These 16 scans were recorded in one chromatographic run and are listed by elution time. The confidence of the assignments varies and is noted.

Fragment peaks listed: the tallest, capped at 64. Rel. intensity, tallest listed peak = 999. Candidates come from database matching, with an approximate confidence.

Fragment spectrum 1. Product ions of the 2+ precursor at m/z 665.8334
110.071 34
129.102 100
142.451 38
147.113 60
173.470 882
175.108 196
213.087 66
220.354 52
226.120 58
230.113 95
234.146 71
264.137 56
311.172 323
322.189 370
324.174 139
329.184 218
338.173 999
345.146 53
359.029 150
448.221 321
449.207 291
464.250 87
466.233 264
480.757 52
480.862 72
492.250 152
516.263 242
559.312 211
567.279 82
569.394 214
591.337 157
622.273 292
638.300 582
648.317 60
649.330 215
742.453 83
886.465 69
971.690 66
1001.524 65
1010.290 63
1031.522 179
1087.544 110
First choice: GSVSNAQQPDLSK (probable)
Formula: C54H91N17O22 | Precursor mass error: -0.2 ppm | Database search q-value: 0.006 | From protein: Glucocorticoid receptor (NR3C1, P04150) | Position in protein: 68-80
Peaks accounted for:
y1-H2O	129.102
y1	147.113
b3-H2O	226.120
y2	234.146
y9-NH3++	492.250
y5	559.312
y8	886.465
y10	1087.544

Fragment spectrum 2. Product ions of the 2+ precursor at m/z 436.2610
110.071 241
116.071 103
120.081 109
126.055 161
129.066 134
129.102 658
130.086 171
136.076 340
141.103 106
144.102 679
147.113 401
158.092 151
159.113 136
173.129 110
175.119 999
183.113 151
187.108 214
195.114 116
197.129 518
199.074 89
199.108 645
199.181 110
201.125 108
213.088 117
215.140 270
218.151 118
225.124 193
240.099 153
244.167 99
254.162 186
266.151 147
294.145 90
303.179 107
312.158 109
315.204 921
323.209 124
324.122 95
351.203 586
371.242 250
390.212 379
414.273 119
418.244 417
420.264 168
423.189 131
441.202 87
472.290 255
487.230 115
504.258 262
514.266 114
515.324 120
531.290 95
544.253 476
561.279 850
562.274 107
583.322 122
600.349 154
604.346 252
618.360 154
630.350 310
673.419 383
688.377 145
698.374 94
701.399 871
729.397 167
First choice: no confident match

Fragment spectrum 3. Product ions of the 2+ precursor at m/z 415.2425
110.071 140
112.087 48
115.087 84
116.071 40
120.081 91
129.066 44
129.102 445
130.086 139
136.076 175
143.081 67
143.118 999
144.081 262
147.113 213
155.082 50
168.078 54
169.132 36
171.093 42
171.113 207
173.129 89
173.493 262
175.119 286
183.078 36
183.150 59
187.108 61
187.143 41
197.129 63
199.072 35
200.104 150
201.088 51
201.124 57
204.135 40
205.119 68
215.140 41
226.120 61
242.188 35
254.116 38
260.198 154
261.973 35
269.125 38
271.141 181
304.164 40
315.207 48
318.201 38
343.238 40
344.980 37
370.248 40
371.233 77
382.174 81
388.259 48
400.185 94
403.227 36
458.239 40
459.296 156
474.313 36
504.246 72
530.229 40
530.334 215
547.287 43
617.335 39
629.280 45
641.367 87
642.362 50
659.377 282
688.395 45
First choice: GLEAAQIK (confident)
Formula: C36H64N10O12 | Precursor mass error: -0.1 ppm | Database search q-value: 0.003 | From protein: Nuclear mitotic apparatus protein 1 (NUMA1, Q14980) | Position in protein: 1071-1078
Peaks accounted for:
y1-H2O	129.102
y1-NH3	130.086
a2	143.118
y1	147.113
b2	171.113
y2-H2O	242.188
y2	260.198
internal AAQ	271.141
y3-H2O	370.248
y3-NH3	371.233
y3	388.259
internal EAAQ	400.185
y4	459.296
y5	530.334
y6-H2O	641.367
y6	659.377

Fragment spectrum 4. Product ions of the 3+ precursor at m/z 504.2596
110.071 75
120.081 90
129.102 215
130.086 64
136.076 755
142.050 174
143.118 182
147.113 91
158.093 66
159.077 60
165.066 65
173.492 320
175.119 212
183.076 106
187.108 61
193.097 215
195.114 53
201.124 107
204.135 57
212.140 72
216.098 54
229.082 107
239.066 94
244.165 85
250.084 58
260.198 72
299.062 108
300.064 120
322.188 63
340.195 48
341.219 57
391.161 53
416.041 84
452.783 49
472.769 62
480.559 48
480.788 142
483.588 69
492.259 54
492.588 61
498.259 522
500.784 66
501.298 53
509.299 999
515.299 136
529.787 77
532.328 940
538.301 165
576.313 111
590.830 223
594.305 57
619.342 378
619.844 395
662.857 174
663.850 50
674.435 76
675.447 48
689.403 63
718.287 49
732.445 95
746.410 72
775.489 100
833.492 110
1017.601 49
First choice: none found

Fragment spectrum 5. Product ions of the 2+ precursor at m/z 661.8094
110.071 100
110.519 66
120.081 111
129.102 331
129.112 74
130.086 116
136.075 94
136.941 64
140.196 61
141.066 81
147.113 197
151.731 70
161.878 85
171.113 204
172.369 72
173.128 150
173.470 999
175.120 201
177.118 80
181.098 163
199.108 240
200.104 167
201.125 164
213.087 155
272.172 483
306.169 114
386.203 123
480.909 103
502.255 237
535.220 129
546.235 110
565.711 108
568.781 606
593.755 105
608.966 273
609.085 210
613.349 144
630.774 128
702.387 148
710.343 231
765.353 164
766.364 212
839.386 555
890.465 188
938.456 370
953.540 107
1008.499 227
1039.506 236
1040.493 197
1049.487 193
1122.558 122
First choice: ADPTVESEEAFK (confident)
Formula: C57H87N13O23 | Precursor mass error: +0.4 ppm | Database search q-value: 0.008 | From protein: Mortality factor 4-like protein 2 (MORF4L2, Q15014) | Position in protein: 105-116
Peaks accounted for:
immonium F	120.081
y1-H2O	129.102
y1-NH3	130.086
y1	147.113
y10++	568.781
y6	710.343
y7	839.386
y8	938.456
y9	1039.506

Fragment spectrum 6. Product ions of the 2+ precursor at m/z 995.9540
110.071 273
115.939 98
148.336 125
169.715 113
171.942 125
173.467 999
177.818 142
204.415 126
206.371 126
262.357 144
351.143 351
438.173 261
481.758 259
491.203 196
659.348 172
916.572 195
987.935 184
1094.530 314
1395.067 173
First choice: unknown

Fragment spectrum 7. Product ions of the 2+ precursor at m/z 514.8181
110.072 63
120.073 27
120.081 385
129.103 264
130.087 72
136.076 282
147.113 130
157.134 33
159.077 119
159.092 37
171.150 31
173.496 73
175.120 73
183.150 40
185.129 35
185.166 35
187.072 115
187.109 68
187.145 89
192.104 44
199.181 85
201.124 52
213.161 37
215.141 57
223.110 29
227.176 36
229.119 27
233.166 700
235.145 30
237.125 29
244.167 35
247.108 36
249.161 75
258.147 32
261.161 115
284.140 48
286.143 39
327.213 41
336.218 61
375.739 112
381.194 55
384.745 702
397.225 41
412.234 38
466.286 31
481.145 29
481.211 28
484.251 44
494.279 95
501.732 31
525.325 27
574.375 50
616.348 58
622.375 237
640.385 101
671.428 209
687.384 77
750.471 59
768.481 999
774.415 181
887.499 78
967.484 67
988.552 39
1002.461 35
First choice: FIPPWLKK (likely)
Peaks accounted for:
immonium F	120.081
y1-H2O	129.103
y1-NH3	130.087
y1	147.113
immonium W	159.092
a2	233.166
b2	261.161
internal PW	284.140
y5++	336.218
internal PPW	381.194
y6++	384.745
internal PWL	397.225
internal IPPW	494.279
internal PWLK	525.325
y4	574.375
internal PPWLK	622.375
y5	671.428
y6	768.481

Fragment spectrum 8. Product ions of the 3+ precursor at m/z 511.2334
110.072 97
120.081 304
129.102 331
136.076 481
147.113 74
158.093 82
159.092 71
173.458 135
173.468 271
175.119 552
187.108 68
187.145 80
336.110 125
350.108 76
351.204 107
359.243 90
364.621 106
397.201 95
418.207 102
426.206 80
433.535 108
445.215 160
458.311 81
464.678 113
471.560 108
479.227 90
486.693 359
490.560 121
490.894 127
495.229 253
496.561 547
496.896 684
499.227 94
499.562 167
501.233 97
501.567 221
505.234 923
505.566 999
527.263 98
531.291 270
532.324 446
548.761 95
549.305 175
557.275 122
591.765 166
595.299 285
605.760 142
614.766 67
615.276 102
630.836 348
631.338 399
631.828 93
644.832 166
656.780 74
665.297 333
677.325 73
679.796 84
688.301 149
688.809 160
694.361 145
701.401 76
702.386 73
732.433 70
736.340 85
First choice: unknown

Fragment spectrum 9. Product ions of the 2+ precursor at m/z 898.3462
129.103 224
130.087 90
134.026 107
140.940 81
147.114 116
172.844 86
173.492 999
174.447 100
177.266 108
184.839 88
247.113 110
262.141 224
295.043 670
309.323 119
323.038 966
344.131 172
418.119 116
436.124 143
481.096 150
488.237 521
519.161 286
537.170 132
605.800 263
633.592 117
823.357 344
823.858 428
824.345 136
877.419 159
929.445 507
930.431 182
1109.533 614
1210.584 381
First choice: none found

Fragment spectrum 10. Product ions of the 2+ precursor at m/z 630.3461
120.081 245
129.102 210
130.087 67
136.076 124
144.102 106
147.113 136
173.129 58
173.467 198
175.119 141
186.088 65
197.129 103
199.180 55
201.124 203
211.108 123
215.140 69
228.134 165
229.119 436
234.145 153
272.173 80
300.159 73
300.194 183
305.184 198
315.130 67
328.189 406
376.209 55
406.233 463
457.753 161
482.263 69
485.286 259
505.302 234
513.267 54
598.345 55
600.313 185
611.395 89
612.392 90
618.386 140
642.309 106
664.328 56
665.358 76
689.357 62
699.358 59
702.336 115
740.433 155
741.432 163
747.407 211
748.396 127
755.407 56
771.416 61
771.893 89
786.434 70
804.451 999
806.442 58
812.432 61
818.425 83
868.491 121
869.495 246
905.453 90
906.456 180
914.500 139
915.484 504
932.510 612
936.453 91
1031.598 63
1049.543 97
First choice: AVQDDLLLSSAK (likely)
Peaks accounted for:
y1-H2O	129.102
y1-NH3	130.087
y1	147.113
y2-NH3	201.124
y3	305.184
y5	505.302
y6	618.386
b6	642.309
b7	755.407
b8	868.491
Apparently also in the isolation window: VRELLEQISAFDNVPR/3 at m/z 629.34, with y1 175.119, y2 272.173, y4 485.286, y5 600.313, b5 611.395, b6 740.433, y7 818.425, y8 905.453

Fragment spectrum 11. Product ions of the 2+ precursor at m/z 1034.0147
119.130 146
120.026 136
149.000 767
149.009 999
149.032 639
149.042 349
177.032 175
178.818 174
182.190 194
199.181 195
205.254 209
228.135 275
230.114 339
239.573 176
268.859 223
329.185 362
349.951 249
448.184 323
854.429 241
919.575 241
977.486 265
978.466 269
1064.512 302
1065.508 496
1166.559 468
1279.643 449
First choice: unassigned

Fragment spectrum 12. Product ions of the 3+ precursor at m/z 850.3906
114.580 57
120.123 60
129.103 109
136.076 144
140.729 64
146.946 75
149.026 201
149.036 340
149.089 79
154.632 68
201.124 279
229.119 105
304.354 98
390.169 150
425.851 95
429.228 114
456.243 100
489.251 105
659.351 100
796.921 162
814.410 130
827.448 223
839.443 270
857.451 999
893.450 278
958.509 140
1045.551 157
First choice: no peptide assigned

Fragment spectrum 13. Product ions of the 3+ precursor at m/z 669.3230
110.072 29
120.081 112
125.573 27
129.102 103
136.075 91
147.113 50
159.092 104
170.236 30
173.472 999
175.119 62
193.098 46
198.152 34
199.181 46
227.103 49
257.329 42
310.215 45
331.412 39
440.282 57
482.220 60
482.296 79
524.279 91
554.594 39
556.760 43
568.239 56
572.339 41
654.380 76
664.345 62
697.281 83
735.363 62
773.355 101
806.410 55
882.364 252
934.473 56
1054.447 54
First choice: DAPEGGFDAVLQAAVC[+58.0055]KEK (probable)
Formula: C86H136N22O31S | Precursor mass error: +0.5 ppm | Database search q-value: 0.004 | From protein: Integrin beta-5 (ITGB5, P18084) | Position in protein: 244-262
Peaks accounted for:
immonium F	120.081
y1-H2O	129.102
y1	147.113
y9++	524.279
y5	664.345
y6	735.363
y7	806.410
y8	934.473

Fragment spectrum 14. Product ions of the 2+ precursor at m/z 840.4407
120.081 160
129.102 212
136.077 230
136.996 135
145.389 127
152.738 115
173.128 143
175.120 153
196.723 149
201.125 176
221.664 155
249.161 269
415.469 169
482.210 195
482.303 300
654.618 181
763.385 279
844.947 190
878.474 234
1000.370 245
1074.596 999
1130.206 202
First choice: unidentified

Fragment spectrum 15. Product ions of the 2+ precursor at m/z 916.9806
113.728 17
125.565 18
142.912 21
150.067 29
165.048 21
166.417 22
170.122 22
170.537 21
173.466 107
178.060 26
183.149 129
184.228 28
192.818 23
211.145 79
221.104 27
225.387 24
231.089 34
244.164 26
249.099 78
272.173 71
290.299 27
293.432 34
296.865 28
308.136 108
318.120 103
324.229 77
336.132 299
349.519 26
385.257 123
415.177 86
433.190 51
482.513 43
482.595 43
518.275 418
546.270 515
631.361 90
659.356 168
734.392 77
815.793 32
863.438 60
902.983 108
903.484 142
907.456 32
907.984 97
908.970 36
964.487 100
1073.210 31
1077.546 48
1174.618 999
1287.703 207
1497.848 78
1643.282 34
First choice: not identified

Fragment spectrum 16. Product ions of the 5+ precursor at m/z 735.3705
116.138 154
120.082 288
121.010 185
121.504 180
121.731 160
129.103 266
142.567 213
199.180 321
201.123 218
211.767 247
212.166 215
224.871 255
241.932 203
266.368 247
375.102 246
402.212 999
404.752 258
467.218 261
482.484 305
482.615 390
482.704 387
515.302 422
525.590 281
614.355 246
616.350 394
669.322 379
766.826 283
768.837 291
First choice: none found

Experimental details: Sample: Homo sapiens. Doxycycline-induced BirA-Rho GTPase, 50 uM biotin 16 h, RIPA lysis, streptavidin pulldown, gel stacking band, trypsin digestion, nanoLC 3 h gradient, Orbitrap Fusion HCD, Mascot search. Sample details: material: immortalized podocytes, streptavidin pulldown; treatment: BioID bait Cdc42; genotype: wild type. Digested with trypsin. Acquired on Orbitrap Fusion.